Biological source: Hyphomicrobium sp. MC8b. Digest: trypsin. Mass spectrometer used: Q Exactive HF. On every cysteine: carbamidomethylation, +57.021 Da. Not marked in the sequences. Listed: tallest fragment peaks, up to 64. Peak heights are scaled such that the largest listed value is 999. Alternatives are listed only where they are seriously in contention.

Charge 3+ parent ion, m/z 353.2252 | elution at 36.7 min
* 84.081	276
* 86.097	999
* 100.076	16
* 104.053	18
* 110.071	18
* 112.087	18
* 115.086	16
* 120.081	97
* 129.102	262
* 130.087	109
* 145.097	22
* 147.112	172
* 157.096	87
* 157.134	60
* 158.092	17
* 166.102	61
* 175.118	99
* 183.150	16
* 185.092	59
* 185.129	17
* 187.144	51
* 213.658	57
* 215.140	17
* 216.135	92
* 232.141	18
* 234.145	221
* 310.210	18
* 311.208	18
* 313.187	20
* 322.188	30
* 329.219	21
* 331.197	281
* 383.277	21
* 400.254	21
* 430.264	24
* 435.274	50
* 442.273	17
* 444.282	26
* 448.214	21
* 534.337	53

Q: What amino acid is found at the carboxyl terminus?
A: Lysine, i.e. K.

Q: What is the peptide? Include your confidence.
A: SKLTLAIPSK
Confidence in the match: 99%

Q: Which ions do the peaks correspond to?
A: 86.097 -> immonium L/I | 331.197 -> y3 | 84.081 -> immonium K-17 | 129.102 -> y1-18 | 234.145 -> y2 | 147.112 -> y1 | 130.087 -> y1-17 | 216.135 -> b2 | 157.096 -> y3-18^2+ | 166.102 -> y3^2+ | 157.134 -> internal LA-28 | 185.092 -> internal PS | 187.144 -> internal LT-28 | 444.282 -> y4 | 430.264 -> b4 | 329.219 -> b3 | 313.187 -> y3-18 | 311.208 -> b3-18 | 215.140 -> internal LT | 185.129 -> internal LA

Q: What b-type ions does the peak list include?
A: b2, b3 and b4.